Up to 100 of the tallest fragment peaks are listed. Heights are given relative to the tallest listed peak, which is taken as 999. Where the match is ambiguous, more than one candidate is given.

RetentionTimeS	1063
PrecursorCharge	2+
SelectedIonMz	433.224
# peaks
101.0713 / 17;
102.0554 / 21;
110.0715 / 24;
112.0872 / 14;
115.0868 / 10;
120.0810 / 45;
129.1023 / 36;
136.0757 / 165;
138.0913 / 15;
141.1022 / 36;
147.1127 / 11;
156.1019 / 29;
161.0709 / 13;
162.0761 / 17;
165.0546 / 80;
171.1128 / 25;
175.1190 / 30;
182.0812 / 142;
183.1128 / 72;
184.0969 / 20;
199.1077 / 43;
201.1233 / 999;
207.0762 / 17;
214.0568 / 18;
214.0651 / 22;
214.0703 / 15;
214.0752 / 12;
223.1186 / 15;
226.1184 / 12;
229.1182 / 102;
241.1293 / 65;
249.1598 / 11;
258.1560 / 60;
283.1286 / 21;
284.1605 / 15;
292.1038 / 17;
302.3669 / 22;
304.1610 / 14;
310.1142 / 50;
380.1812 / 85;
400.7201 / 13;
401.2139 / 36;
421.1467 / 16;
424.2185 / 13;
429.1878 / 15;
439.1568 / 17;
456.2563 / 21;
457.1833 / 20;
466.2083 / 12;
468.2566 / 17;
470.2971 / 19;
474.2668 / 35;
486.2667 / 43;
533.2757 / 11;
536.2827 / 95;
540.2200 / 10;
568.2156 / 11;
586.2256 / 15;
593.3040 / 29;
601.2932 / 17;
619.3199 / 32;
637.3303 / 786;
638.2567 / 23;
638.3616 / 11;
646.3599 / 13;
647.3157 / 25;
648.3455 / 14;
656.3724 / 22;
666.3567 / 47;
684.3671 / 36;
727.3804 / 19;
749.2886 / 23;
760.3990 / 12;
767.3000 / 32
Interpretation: DLTRPTY - firm
Mods: none
Formula: C38H60N10O13
Explained intensity: 69%
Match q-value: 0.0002
Source protein: Protein HflK (hflK, A0A378K252)
Observed mass: 864.433 Da
Order taken from the database: D1-L2
What each peak is:
imm R-NH3	112.0872
imm Y	136.0757
internal PT-CO	171.1128
y1	182.0812
internal PT	199.1077
a2	201.1233
b2	229.1182
internal TR	258.1560
y2	283.1286
y3	380.1812
precursor-H2O++	424.2185
internal TRPT	456.2563
b4-H2O	468.2566
b4	486.2667
y4	536.2827
y5-H2O	619.3199
y5	637.3303
a6	656.3724
b6-H2O	666.3567
b6	684.3671

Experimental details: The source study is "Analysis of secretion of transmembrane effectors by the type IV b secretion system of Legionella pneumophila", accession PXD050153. The sample comes from Legionella pneumophila. For digestion, trypsin was used. Data were collected with HCD fragmentation on Q Exactive.